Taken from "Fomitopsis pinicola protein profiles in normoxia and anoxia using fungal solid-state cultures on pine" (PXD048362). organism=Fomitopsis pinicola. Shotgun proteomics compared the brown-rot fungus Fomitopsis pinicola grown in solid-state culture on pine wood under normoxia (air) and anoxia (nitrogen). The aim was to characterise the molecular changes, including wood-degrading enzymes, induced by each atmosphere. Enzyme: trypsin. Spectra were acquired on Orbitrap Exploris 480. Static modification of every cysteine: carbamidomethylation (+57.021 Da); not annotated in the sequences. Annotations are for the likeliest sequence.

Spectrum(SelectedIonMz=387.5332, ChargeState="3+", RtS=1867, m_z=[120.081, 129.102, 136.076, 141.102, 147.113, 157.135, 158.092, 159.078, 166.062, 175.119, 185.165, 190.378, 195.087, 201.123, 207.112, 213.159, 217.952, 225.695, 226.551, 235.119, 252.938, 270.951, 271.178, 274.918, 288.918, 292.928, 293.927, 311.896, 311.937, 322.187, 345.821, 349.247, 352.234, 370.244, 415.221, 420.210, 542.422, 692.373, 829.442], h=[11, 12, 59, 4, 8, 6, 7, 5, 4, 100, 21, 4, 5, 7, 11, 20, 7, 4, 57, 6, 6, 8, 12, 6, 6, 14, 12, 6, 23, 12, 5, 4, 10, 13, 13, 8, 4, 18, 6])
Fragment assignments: 175.119 [y1]; 322.187 [y2]; 692.373 [y6]; 829.442 [y7]; 415.221 [y7²⁺]; 420.210 [b8²⁺]; 158.092 [y1-NH3]; 207.112 [a2]; 195.087 [int HG]; 235.119 [int PH]; 120.081 [immonium F]; 136.076 [immonium Y]
Best match: YAPHGLAEFR
Match confidence: 0.90
PTMs: none
Elemental formula: C54H77N15O14
Matched intensity: 47%
Protein match: Glyoxylate reductase (FOMPIDRAFT_48306, S8DSH8)
Order taken from the database: Y1-P3, G5-E8